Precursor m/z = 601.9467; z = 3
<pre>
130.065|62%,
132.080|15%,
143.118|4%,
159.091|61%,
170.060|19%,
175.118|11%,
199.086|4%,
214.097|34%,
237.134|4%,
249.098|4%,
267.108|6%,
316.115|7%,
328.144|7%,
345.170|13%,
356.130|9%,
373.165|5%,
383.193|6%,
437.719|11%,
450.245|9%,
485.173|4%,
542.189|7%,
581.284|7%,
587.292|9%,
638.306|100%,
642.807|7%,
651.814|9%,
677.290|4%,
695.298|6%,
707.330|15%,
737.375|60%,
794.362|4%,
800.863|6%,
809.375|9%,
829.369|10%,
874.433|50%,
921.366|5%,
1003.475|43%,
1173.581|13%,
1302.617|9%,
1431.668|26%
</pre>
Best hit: WWEEGIEHVGMFQR, secure
Formula: C83H114N22O22S; Intensity explained: 71%; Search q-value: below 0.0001; Protein's organism: Sordaria macrospora; Stretches of unproven order: G5-I6, F12-Q13
Explained peaks: 638.31 = y5 | 159.09 = imm. W | 737.38 = y6 | 874.43 = y7 | 1003.48 = y8 | 1431.67 = y12 | 707.33 = y12-H2O++ | 1173.58 = y10 | 345.17 = a2 | 437.72 = y7++ | 175.12 = y1 | 651.81 = y11++ | 587.29 = y10++ | 809.38 = y13++ | 450.25 = y3 | 1302.62 = y11 | 581.28 = y4 | 642.81 = y11-H2O++ | 316.12 = int EEG | 800.86 = y13-NH3++ | 267.11 = int EH | 373.17 = b2 | 237.13 = int HV | 249.10 = int EH-H2O

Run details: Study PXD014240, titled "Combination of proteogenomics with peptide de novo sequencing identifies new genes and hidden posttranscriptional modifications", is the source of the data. The material is from Sordaria macrospora. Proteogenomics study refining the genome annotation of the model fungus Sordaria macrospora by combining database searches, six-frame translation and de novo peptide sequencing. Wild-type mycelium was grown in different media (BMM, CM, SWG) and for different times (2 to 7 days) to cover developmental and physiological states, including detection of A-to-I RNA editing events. Recorded for this sample: strain: R19027 (wild type); genotype: wild type; genome: PRJNA391581; material: mycelium; time: 7 days; medium: BMM liquid medium; method: trypsin digestion, pH 8. Digestion enzyme: trypsin.